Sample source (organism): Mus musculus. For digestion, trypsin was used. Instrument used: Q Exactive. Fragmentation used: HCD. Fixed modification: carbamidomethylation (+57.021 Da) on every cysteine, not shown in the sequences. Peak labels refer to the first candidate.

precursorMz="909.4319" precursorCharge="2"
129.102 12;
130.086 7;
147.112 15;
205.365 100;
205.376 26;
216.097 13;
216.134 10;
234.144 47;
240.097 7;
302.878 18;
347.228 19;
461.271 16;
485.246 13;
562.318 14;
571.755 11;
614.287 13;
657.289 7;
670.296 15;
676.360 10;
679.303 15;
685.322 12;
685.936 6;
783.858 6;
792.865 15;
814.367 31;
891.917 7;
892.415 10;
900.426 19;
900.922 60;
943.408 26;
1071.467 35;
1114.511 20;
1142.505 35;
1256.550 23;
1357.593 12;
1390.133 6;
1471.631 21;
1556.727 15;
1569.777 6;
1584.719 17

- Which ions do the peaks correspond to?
  precursor-17^2 at 900.92, y2 at 234.14, b9 at 1071.47, b10 at 1142.51, b7 at 814.37, b8 at 943.41, b11 at 1256.55, b13 at 1471.63, a10 at 1114.51, y3 at 347.23, precursor-18^2 at 900.43, b14 at 1584.72, y4 at 461.27, a14 at 1556.73, b12-18^2 at 670.30, b12^2 at 679.30, y1 at 147.11, b14^2 at 792.87, y5 at 562.32, NT internal at 216.10, b5 at 614.29, b4 at 485.25, b6 at 685.32, b12 at 1357.59, y1-18 at 129.10, b10^2 at 571.76, y6 at 676.36, y2-18 at 216.13, y1-17 at 130.09, b14-18^2 at 783.86

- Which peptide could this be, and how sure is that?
  RQAEEAEEQANTNLSK, 99%